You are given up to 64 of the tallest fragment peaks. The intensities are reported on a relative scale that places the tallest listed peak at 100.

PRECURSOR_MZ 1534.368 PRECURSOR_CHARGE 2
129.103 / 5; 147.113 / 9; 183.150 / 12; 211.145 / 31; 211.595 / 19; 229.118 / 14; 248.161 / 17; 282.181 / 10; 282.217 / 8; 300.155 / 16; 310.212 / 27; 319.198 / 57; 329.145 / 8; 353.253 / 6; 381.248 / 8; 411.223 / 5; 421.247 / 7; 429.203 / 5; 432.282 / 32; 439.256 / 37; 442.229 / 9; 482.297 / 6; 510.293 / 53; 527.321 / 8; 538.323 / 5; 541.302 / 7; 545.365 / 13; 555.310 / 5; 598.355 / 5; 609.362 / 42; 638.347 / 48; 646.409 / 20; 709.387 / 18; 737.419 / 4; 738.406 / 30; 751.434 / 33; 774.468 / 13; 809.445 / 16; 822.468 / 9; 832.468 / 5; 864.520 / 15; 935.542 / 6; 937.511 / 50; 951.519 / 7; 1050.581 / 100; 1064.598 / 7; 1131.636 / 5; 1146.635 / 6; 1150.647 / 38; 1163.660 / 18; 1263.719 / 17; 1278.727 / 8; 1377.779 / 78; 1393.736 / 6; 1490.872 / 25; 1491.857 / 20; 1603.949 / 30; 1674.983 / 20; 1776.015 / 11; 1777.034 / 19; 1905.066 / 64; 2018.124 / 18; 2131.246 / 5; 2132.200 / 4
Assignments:
| m/z | ion |
|---|---|
| 129.103 | y1-H2O |
| 147.113 | y1 |
| 183.150 | internal-PL-CO |
| 211.145 | internal-PL |
| 229.118 | b2 |
| 248.161 | y2 |
| 282.181 | internal-APL |
| 300.155 | b3 |
| 310.212 | internal-PLV |
| 319.198 | y3 |
| 329.145 | internal-EAQ |
| 381.248 | internal-APLV |
| 411.223 | internal-EAPL |
| 432.282 | y4 |
| 439.256 | internal-PLVE |
| 442.229 | internal-EAQL |
| 482.297 | a5 |
| 510.293 | b5 |
| 545.365 | y5 |
| 609.362 | b6 |
| 638.347 | internal-PLVEAQ |
| 646.409 | y6 |
| 738.406 | b7 |
| 774.468 | y7 |
| 809.445 | b8 |
| 937.511 | b9 |
| 1050.581 | b10 |
| 1146.635 | b11-NH3 |
| 1150.647 | y10 |
| 1163.660 | b11 |
| 1263.719 | y11 |
| 1377.779 | y12 |
| 1393.736 | b13 |
| 1490.872 | y13 |
| 1603.949 | y14 |
| 1674.983 | y15 |
| 1776.015 | y16 |
| 1905.066 | y17 |
| 2018.124 | y18 |
| 2131.246 | y19 |
Rank 1: VEAPLVEAQLIETALLNIVNYQTLIATK [near certain, 99%]
Chemical formula: C140H235N33O43 | Backbone bonds with an ion: 23 of 27 | Protein: Nicotinate phosphoribosyltransferase (pncB, O32090) | Protein positions: 118-145 | Taxon: Bacillus subtilis | Stretches of unproven order: V1-E2, P4-L5, V19-Y21

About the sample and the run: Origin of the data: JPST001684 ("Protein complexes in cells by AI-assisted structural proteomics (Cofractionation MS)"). The sample was sourced from Bacillus subtilis subsp. subtilis str. 168. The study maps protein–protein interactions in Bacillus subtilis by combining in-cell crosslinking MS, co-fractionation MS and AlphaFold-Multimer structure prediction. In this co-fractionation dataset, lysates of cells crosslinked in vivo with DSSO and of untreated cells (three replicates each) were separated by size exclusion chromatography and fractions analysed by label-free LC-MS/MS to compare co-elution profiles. Experimental condition: strain: 168. Proteolysis: trypsin. The measurements were made on Q Exactive.